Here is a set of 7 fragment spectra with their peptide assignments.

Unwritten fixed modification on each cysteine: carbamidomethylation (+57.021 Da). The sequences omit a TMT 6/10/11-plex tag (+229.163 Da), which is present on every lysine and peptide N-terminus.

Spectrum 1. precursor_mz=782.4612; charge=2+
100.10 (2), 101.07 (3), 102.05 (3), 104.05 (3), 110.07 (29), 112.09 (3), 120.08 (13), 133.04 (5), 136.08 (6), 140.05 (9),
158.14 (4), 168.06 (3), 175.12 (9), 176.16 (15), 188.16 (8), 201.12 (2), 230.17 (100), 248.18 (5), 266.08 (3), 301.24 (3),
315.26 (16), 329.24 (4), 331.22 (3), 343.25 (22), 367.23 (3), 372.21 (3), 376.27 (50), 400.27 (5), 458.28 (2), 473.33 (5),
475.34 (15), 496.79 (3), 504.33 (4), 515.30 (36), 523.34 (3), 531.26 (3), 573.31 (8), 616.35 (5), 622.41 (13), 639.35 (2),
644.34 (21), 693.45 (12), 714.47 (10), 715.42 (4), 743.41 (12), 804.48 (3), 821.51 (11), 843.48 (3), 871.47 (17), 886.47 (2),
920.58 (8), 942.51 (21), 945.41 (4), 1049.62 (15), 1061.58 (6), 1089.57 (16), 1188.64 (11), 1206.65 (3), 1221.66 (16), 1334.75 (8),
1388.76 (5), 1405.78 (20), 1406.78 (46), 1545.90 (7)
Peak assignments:
* 376.27 = y1 +K
* 475.34 = y2 +V
* 622.41 = y3 +F
* 693.45 = y4 +A
* 821.51 = y5 +Q
* 920.58 = y6 +V
* 1049.62 = y7 +E
* 1221.66 = y9 +GD
* 343.25 = b1 +I
* 400.27 = b2 +G
* 515.30 = b3 +D
* 644.34 = b4 +E
* 743.41 = b5 +V
* 871.47 = b6 +Q
* 942.51 = b7 +A
* 1089.57 = b8 +F
* 1188.64 = b9 +V
* 804.48 = y5-NH3
* 315.26 = a1
* 616.35 = a4
* 715.42 = a5
* 843.48 = a6
* 1061.58 = a8
* 101.07 = imm Q
* 102.05 = imm E
* 120.08 = imm F
* 230.17 = cleaved tag
Possible peptides:
- IGDEVQAFVK, very high
PTMs: only the fixed ones
Molecular formula: C66[13C]8H120N14[15N]2O20
Calculated monoisotopic mass: 1562.9074 Da
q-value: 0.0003
Protein match: S1 motif domain-containing protein (NEMVEDRAFT_v1g244138, A7SBJ3)
Position in protein: 1064-1073
Organism: Nematostella vectensis

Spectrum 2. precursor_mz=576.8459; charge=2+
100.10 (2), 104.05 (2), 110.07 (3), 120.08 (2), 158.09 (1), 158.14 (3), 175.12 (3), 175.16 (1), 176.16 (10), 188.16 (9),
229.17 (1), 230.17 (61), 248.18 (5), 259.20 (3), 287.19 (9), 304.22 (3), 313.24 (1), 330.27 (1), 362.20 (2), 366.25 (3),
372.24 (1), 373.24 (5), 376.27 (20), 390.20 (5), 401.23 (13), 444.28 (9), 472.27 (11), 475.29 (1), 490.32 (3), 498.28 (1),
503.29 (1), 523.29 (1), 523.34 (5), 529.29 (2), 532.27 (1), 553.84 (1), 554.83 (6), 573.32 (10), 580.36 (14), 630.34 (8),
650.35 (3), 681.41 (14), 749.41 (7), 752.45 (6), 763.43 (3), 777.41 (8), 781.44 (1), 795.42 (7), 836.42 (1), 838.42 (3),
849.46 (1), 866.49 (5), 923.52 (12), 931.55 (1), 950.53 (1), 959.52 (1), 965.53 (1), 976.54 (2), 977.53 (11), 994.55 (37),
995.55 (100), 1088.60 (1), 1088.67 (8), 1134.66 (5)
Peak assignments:
* 376.27 = y1 +K
* 523.34 = y2 +F
* 580.36 = y3 +G
* 681.41 = y4 +T
* 752.45 = y5 +A
* 866.49 = y6 +N
* 287.19 = b1 +G
* 401.23 = b2 +N
* 472.27 = b3 +A
* 573.32 = b4 +T
* 630.34 = b5 +G
* 777.41 = b6 +F
* 849.46 = y6-NH3
* 259.20 = a1
* 373.24 = a2
* 444.28 = a3
* 749.41 = a6
* 120.08 = imm F
* 230.17 = cleaved tag
Possible peptides:
- GNATGFK, high
PTMs: only the fixed ones
Molecular formula: C46[13C]8H87N11[15N]2O14
Calculated monoisotopic mass: 1151.6705 Da
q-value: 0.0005
Protein match: Uncharacterized protein (NEMVEDRAFT_v1g247373, A7STU3)
Position in protein: 895-901
Organism: Nematostella vectensis

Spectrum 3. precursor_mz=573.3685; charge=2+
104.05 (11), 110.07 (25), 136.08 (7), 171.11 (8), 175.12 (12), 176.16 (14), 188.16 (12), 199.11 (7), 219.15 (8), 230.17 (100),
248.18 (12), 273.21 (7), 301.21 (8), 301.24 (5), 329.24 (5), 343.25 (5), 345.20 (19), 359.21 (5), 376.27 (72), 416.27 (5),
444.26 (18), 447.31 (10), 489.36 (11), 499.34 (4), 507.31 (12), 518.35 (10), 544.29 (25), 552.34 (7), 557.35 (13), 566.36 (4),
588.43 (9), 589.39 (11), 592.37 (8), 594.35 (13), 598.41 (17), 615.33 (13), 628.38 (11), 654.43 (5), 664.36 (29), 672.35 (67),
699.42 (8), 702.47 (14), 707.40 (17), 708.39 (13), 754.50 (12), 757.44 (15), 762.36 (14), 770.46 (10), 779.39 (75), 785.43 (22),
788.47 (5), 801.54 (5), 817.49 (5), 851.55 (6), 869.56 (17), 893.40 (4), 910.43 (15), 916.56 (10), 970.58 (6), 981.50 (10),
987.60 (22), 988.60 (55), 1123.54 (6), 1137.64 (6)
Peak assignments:
* 376.27 = y1 +K
* 447.31 = y2 +A
* 518.35 = y3 +A
* 817.49 = y6 +AVE
* 329.24 = b1 +V
* 499.34 = b3 +AV
* 628.38 = b4 +E
* 699.42 = b5 +A
* 770.46 = b6 +A
* 301.24 = a1
* 230.17 = cleaved tag
Possible peptides:
- VAVEAAK, high
PTMs: only the fixed ones
Molecular formula: C46[13C]8H94N10[15N]2O14
Calculated monoisotopic mass: 1144.7222 Da
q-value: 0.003
Protein match: enoyl-CoA hydratase (NEMVEDRAFT_v1g189124, A7SF39)
Position in protein: 251-257
Organism: Nematostella vectensis

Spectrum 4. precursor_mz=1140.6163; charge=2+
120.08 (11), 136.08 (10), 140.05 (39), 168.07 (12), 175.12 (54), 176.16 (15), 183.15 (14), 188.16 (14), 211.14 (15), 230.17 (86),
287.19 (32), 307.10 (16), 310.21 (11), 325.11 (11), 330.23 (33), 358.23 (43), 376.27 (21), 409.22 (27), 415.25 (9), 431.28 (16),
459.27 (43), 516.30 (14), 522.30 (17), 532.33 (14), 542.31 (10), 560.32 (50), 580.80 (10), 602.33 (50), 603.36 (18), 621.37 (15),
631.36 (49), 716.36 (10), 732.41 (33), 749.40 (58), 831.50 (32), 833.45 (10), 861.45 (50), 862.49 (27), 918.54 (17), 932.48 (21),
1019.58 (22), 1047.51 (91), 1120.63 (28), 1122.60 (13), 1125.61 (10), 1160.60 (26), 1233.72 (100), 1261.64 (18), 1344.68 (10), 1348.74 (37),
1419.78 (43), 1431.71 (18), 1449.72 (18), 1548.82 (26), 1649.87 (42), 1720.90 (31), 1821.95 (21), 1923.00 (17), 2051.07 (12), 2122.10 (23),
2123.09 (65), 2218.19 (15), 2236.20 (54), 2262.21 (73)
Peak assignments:
* 175.12 = y1 +R
* 409.22 = y3 +SF
* 522.30 = y4 +I
* 621.37 = y5 +V
* 831.50 = y7 +PI
* 918.54 = y8 +S
* 1019.58 = y9 +T
* 1120.63 = y10 +T
* 1233.72 = y11 +L
* 1348.74 = y12 +D
* 1419.78 = y13 +A
* 1548.82 = y14 +E
* 1649.87 = y15 +T
* 1720.90 = y16 +A
* 1821.95 = y17 +T
* 1923.00 = y18 +T
* 287.19 = b1 +G
* 358.23 = b2 +A
* 459.27 = b3 +T
* 560.32 = b4 +T
* 631.36 = b5 +A
* 732.41 = b6 +T
* 861.45 = b7 +E
* 932.48 = b8 +A
* 1047.51 = b9 +D
* 1160.60 = b10 +L
* 1261.64 = b11 +T
* 1449.72 = b13 +TS
* 603.36 = y5-H2O
* 542.31 = b4-H2O
* 1344.68 = b12-H2O
* 1431.71 = b13-H2O
* 330.23 = a2
* 431.28 = a3
* 532.33 = a4
* 833.45 = a7
* 183.15 = int(PI-CO)
* 211.14 = int(PI)
* 310.21 = int(PIV)
* 120.08 = imm F
* 230.17 = cleaved tag
Possible peptides:
- GATTATEADLTTSPIVISFR, very high
PTMs: only the fixed ones
Molecular formula: C97[13C]4H167N24[15N]O34
Calculated monoisotopic mass: 2279.2212 Da
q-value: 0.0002
Protein match: Protein phosphatase 1 regulatory subunit 21 (NEMVEDRAFT_v1g165225, A7S1B5)
Position in protein: 494-513
Organism: Nematostella vectensis

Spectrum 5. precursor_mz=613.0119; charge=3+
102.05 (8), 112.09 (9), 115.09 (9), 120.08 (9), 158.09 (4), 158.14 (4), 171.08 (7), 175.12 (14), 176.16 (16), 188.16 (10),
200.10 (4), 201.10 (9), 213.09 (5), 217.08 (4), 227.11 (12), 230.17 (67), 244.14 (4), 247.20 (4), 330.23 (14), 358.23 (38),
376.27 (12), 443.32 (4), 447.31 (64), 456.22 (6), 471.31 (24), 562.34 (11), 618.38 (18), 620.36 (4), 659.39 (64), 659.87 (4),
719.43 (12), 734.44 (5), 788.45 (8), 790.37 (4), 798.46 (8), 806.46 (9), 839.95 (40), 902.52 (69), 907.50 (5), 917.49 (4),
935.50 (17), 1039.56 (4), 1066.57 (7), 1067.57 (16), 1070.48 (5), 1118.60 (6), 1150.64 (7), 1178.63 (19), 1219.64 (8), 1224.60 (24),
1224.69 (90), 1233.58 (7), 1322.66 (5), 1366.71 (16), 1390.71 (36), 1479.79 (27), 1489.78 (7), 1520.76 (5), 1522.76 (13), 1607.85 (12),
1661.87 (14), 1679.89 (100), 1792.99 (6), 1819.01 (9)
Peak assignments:
* 376.27 = y1 +K
* 447.31 = y2 +A
* 562.34 = y3 +D
* 659.39 = y4 +P
* 902.52 = y6 +SR
* 1118.60 = y8 +SE
* 1219.64 = y9 +T
* 1366.71 = y10 +F
* 1479.79 = y11 +L
* 358.23 = b1 +Q
* 471.31 = b2 +L
* 618.38 = b3 +F
* 719.43 = b4 +T
* 806.46 = b5 +S
* 935.50 = b6 +E
* 1178.63 = b8 +SR
* 1390.71 = b10 +PD
* 798.46 = y5-NH3
* 788.45 = b5-H2O
* 917.49 = b6-H2O
* 330.23 = a1
* 443.32 = a2
* 907.50 = a6
* 1150.64 = a8
* 213.09 = int(PD)
* 217.08 = int(SE)
* 244.14 = int(SR)
* 456.22 = int(SRPD)
* 102.05 = imm E
* 112.09 = imm R-NH3
* 120.08 = imm F
* 230.17 = cleaved tag
Possible peptides:
- QLFTSESRPDAK, very high
PTMs: only the fixed ones
Molecular formula: C75[13C]8H135N19[15N]2O25
Calculated monoisotopic mass: 1836.0147 Da
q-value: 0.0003
Protein match: VWFA domain-containing protein (NEMVEDRAFT_v1g207953, A7S7E3)
Position in protein: 6919-6930
Organism: Nematostella vectensis

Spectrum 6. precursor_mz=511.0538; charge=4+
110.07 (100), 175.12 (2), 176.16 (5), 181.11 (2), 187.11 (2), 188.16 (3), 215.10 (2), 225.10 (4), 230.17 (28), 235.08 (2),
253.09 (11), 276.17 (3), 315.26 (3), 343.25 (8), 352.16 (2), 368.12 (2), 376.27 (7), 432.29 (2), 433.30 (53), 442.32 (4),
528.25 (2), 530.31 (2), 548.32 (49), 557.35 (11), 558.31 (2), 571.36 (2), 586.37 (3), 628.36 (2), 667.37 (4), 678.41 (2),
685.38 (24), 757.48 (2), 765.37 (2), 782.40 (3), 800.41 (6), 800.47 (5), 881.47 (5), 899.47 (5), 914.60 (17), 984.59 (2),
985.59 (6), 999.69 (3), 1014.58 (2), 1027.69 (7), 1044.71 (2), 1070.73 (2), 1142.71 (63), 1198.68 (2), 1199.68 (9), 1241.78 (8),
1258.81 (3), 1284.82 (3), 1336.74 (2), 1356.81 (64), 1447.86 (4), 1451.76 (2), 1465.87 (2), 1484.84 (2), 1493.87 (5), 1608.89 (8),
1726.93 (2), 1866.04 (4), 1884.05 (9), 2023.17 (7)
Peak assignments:
* 376.27 = y1 +K
* 433.30 = y2 +G
* 548.32 = y3 +D
* 685.38 = y4 +H
* 800.41 = y5 +D
* 899.47 = y6 +V
* 1484.84 = y9 +KID
* 343.25 = b1 +L
* 442.32 = b2 +V
* 557.35 = b3 +D
* 914.60 = b4 +K
* 1027.69 = b5 +I
* 1142.71 = b6 +D
* 1241.78 = b7 +V
* 1356.81 = b8 +D
* 1493.87 = b9 +H
* 1608.89 = b10 +D
* 530.31 = y3-H2O
* 667.37 = y4-H2O
* 782.40 = y5-H2O
* 881.47 = y6-H2O
* 315.26 = a1
* 999.69 = a5
* 1465.87 = a9
* 187.11 = int(VD-CO)
* 215.10 = int(VD)
* 225.10 = int(DH-CO)
* 253.09 = int(DH)
* 352.16 = int(VDH)
* 368.12 = int(DHD)
* 586.37 = int(DKI)
* 110.07 = imm H
* 230.17 = cleaved tag
Possible peptides:
- LVDKIDVDHDGK, very high
PTMs: only the fixed ones
Molecular formula: C82[13C]12H156N19[15N]3O27
Calculated monoisotopic mass: 2040.1824 Da
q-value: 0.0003
Protein match: Reticulocalbin-3 (NEMVEDRAFT_v1g174458, A7SUH8)
Position in protein: 77-88
Organism: Nematostella vectensis

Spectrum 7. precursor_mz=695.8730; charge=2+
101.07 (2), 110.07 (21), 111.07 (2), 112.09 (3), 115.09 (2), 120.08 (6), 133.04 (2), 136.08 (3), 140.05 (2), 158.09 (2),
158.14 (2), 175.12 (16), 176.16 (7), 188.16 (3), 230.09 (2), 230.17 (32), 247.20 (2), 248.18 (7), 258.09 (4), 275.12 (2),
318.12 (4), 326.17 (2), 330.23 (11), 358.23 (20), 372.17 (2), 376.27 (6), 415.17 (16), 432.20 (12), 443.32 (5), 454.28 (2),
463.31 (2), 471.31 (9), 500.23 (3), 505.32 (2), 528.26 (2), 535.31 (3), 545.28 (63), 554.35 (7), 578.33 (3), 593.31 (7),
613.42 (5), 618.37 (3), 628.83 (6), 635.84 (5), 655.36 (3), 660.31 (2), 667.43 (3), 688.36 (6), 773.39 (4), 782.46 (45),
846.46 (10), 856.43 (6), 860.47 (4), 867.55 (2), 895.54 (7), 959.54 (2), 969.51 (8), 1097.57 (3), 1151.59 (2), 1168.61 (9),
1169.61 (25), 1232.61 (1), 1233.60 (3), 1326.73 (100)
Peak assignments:
* 175.12 = y1 +R
* 432.20 = y3 +PC
* 545.28 = y4 +I
* 660.31 = y5 +D
* 773.39 = y6 +I
* 358.23 = b1 +Q
* 471.31 = b2 +L
* 846.46 = b5 +M[+15.9949]ID
* 959.54 = b6 +I
* 158.09 = y1-NH3
* 318.12 = y2-NH3
* 415.17 = y3-NH3
* 528.26 = y4-NH3
* 856.43 = y7-CH4SO
* 969.51 = y8-CH4SO
* 554.35 = b3-CH4SO
* 667.43 = b4-CH4SO
* 782.46 = b5-CH4SO
* 895.54 = b6-CH4SO
* 330.23 = a1
* 443.32 = a2
* 326.17 = int(DIP)
* 101.07 = imm Q
* 112.09 = imm R-NH3
* 133.04 = imm C(cam)
* 230.17 = cleaved tag
Possible peptides:
- QLM[+15.9949]IDIPCR, very high
PTMs: oxidation on M3
Molecular formula: C56[13C]4H104N15[15N]O17S2
Calculated monoisotopic mass: 1389.7311 Da
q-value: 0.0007
Protein match: PLAT domain-containing protein (NEMVEDRAFT_v1g60205, A7RES4)
Position in protein: 245-253
Organism: Nematostella vectensis

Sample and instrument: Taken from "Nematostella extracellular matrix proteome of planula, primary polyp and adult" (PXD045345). The sample comes from Nematostella vectensis. Proteins were cut into peptides with trypsin. Instrument = Q Exactive.